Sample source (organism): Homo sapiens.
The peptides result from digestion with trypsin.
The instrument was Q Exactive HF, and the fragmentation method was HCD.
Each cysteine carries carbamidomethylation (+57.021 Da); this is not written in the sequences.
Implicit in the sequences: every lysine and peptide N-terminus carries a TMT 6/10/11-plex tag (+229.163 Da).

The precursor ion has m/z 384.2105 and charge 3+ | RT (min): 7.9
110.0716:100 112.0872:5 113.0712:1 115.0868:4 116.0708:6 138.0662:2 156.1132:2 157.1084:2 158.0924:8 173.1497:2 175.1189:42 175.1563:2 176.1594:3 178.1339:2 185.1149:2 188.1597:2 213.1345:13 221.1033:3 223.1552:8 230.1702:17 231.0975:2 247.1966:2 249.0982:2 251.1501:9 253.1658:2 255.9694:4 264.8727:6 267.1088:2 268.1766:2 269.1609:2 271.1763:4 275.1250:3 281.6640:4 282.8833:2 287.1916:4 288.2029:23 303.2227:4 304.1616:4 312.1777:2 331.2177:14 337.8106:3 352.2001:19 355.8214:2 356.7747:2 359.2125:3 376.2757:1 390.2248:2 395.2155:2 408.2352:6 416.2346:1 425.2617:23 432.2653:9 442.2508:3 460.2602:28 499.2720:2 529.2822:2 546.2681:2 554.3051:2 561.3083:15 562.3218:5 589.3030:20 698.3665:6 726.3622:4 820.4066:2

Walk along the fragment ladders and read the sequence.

Since the precursor at m/z 384.2105 has charge 3+, its neutral mass is 1149.610 Da.

y series read C-terminus first; origin at water plus a proton (19.018):
y1 175.1189: +156.1011 = R
y2 288.2029: +113.0840 = L/I
y3 425.2617: +137.0588 = H
y4 562.3218: +137.0601 = H
y6 820.4066: +258.0848 = tentatively E + E
Remaining mass between the last y ion and MH+: 330.21 = T with the terminal +229.16

b ions, from the N-terminus, starting at a proton (1.007):
b1 331.2177: +330.2104 = T with the terminal +229.16
b2 460.2602: +129.0425 = E
b3 589.3030: +129.0428 = E
b4 726.3622: +137.0592 = H
Gap from the last b ion to MH+ - H2O: 406.24 = a gap of unknown composition

The peptide in the match is TEEHHLR, at 1149.609 Da by calculation. The mass differences alone cannot distinguish L from I.

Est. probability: 99%
Peak assignments: 110.0716 imm H, 112.0872 imm R-NH3, 157.1084 y1-H2O, 158.0924 y1-NH3, 175.1189 y1, 213.1345 y3++, 223.1552 int. HL-CO, 230.1702 cleaved tag, 249.0982 int. EH-H2O, 251.1501 int. HL, 267.1088 int. EH, 271.1763 y2-NH3, 275.1250 int. HH, 281.6640 y4++, 288.2029 y2, 303.2227 a1, 331.2177 b1, 408.2352 y3-NH3, 425.2617 y3, 432.2653 a2, 442.2508 b2-H2O, 460.2602 b2, 561.3083 a3, 562.3218 y4, 589.3030 b3, 698.3665 a4, 726.3622 b4, 820.4066 y6